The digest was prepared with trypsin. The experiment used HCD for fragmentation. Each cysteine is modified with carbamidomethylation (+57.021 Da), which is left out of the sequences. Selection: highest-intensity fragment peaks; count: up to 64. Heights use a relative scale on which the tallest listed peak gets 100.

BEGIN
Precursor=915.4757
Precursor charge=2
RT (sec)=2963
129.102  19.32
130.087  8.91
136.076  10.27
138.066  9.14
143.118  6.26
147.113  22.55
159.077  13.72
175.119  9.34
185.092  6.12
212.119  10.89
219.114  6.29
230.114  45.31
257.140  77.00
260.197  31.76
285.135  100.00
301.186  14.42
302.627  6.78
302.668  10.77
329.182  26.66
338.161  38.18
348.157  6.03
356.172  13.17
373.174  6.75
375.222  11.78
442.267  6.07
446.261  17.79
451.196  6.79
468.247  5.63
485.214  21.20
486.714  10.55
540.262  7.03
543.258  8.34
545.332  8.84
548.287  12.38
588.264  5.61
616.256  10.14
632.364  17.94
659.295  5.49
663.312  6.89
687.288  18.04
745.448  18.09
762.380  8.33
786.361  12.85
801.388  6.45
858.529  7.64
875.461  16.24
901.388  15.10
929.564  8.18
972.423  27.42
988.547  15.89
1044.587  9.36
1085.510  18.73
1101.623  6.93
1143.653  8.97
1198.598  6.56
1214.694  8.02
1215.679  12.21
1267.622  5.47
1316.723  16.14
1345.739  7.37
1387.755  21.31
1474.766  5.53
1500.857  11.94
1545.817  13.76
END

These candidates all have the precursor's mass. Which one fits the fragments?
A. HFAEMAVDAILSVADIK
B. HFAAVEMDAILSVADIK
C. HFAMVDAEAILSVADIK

Answer: A (HFAEMAVDAILSVADIK). Looking at matched b and y ions, we get 28 for A, 22 for B and 20 for C.

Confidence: 0.99
Fragment annotation:
m/z 129.102: y1-H2O
m/z 130.087: y1-NH3
m/z 147.113: y1
m/z 219.114: internal FA
m/z 257.140: a2
m/z 260.197: y2
m/z 285.135: b2
m/z 338.161: b3-H2O
m/z 348.157: internal FAE
m/z 356.172: b3
m/z 373.174: internal SVAD
m/z 375.222: y3
m/z 446.261: y4
m/z 451.196: b8++
m/z 485.214: b4
m/z 486.714: b9++
m/z 543.258: b10++
m/z 545.332: y5
m/z 616.256: b5
m/z 632.364: y6
m/z 659.295: a6
m/z 687.288: b6
m/z 745.448: y7
m/z 786.361: b7
m/z 858.529: y8
m/z 901.388: b8
m/z 929.564: y9
m/z 972.423: b9
m/z 1044.587: y10
m/z 1085.510: b10
m/z 1143.653: y11
m/z 1198.598: b11
m/z 1214.694: y12
m/z 1267.622: b12-H2O
m/z 1345.739: y13
m/z 1474.766: y14
m/z 1545.817: y15